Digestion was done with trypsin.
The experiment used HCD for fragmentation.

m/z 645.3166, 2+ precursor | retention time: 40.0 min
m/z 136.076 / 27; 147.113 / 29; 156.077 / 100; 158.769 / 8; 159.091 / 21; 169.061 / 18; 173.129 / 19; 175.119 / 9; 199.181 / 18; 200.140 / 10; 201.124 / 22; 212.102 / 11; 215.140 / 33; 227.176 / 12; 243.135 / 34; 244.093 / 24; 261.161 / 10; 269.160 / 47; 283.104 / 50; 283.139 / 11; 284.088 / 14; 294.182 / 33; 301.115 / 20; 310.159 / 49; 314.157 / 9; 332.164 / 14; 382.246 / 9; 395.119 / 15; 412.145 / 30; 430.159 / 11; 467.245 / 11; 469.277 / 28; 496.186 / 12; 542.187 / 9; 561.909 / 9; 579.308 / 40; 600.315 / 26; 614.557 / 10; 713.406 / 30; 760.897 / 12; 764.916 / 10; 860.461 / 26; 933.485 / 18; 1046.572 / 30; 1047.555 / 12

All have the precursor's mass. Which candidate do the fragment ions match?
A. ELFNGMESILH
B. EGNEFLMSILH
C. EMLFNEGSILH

Answer: B, EGNEFLMSILH. The number of matched b and y ions is 5 for A, 9 for B and 4 for C.

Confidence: almost certain
Peak labels:
- y1, 156.08
- b2-H2O, 169.06
- int SI-CO, 173.13
- int IL-CO, 199.18
- int SI, 201.12
- int IL, 227.18
- int NE, 244.09
- int FL, 261.16
- y2, 269.16
- b3-H2O, 283.10
- b3-NH3, 284.09
- b3, 301.12
- int LMS, 332.16
- y3, 382.25
- b4-H2O, 412.15
- b4, 430.16
- y4, 469.28
- y5, 600.32
- y6, 713.41
- y7, 860.46